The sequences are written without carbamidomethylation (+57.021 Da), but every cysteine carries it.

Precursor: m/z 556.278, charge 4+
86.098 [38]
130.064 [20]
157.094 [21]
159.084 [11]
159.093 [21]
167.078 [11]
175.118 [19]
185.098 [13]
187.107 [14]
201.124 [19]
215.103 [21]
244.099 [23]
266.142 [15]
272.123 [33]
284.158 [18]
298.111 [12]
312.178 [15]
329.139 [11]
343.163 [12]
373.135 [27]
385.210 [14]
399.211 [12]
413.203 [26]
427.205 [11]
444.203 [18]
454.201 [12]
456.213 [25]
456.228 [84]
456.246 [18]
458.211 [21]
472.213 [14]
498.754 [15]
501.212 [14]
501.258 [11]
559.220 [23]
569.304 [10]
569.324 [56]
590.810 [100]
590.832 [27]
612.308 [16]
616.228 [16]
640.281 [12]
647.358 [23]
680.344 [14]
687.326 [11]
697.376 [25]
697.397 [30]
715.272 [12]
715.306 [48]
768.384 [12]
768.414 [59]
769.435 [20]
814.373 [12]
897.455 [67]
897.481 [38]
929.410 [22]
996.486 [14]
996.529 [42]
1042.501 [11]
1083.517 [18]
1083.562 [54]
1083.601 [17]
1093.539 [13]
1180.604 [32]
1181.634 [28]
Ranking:
#1 VDGAEWGVDLPSVEAQLGSHR (prob. 99%)
Formula: C96H148N28O33
Intensity explained: 60%
Cleavages seen: 18 of 20
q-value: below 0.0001
Organism: Homo sapiens
Neutral mass: 2221.083 Da
Residues the ladder does not order: V1-D2, W6-G7
Peak annotations: 590.81 y11^2 | 456.23 y4 | 897.46 y8 | 768.41 y7 | 569.32 y5 | 1083.56 y10 | 715.31 b7 | 996.53 y9 | 86.10 immonium L/I | 272.12 b3 | 1180.60 y11 | 373.14 int(DGAE) | 413.20 int(DLPS) | 697.38 y6 | 647.36 y12^2 | 929.41 b9 | 159.09 immonium W | 215.10 b2 | 175.12 y1 | 312.18 y2 | 187.11 a2 | 385.21 int(GVDL) | 472.21 b5 | 680.34 y6-NH3 | 343.16 b4 | 640.28 b6-H2O | 454.20 b5-H2O | 399.21 y3 | 814.37 b8 | 1042.50 b10

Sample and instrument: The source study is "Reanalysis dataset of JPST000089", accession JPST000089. The sample analysed here came from Homo sapiens. Conditions of this sample: strain: TIG-120; material: dermal fibroblast cells. Proteins were cut into peptides with trypsin. These spectra were measured on TripleTOF 5600.